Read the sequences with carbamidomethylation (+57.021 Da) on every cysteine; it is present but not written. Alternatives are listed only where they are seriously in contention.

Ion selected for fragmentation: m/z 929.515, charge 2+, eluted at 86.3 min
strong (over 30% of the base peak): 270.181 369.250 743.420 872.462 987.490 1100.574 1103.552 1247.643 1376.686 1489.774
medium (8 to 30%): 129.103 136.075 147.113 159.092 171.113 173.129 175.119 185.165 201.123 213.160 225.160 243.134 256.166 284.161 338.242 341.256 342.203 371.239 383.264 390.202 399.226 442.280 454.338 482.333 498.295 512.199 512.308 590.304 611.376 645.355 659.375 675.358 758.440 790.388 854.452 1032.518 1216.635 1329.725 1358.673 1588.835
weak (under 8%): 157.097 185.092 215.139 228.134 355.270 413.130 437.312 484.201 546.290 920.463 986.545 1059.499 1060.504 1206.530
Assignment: LGVVLEFIDEPGFAPVR - strong, 90%
Formula: C88H136N20O24; Theoretical neutral mass: 1857.0036 Da; Intensity explained: 72%; Bonds covered: 12 of 16; Source protein: Uncharacterized protein (100115831, A0A7M7H1W5); Protein's organism: Nasonia vitripennis; Stretches of unproven order: L1-G2, P11-F13, P15-V16
Ions assigned: 175.119 -> y1 | 371.239 -> y3 | 442.280 -> y4 | 743.420 -> y7 | 872.462 -> y8 | 987.490 -> y9 | 1100.574 -> y10 | 1247.643 -> y11 | 1376.686 -> y12 | 1489.774 -> y13 | 1588.835 -> y14 | 171.113 -> b2 | 270.181 -> b3 | 369.250 -> b4 | 482.333 -> b5 | 611.376 -> b6 | 758.440 -> b7 | 854.452 -> y8-H2O | 1358.673 -> y12-H2O | 341.256 -> a4 | 454.338 -> a5 | 129.103 -> int(GV-CO) | 157.097 -> int(GV) | 185.165 -> int(VL-CO) | 213.160 -> int(VL) | 215.139 -> int(LE-CO) | 243.134 -> int(LE) | 256.166 -> int(GVV) | 342.203 -> int(VLE) | 390.202 -> int(LEF)

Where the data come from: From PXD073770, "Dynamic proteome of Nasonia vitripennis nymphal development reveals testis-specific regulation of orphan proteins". Sample organism: Nasonia vitripennis. Digestion was done with trypsin. Instrument for these spectra: Q Exactive HF.